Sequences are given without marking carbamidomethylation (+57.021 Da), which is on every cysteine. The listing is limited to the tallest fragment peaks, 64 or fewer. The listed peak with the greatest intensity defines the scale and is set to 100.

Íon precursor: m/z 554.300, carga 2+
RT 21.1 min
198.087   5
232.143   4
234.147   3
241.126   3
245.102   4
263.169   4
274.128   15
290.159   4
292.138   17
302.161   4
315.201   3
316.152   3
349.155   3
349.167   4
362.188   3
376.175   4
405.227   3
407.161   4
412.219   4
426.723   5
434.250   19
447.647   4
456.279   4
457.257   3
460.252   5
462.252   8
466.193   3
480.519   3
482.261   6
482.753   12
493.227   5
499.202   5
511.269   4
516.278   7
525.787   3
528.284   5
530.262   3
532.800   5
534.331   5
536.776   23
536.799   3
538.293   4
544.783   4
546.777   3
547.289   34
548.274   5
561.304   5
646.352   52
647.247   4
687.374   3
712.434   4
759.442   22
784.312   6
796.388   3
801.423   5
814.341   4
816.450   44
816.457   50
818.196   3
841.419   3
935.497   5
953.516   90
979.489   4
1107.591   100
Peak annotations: 232.143 [y2] | 460.252 [y4] | 547.289 [y5] | 646.352 [y6] | 759.442 [y7] | 816.457 [y8] | 953.516 [y9] | 525.787 [y10(2+)] | 292.138 [b3] | 349.167 [b4] | 462.252 [b5] | 561.304 [b6] | 530.262 [y5-NH3] | 935.497 [y9-H2O] | 274.128 [b3-H2O] | 434.250 [a5] | 1107.591 [precursor] | 316.152 [internal SVE] | 405.227 [internal PHGL]
Ranked matches:
- GPHGLVSVEGR (99%)
Mods: none
Bonds covered: 8 of 10
Protein match: Sensor protein DivL (divL, Q9RQQ9)
Protein positions: 127-137
Species: Caulobacter vibrioides
Observed mass: 1106.585 Da
Residues the ladder does not order: V8-E9, G10-R11

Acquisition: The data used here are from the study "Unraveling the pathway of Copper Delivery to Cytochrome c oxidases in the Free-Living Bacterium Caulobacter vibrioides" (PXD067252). The sample analysed here came from Caulobacter vibrioides NA1000. Conditions of this sample: strain: NA1000; material: whole cells. Digestion enzyme: trypsin. Tandem mass spectra were obtained on timsTOF Pro.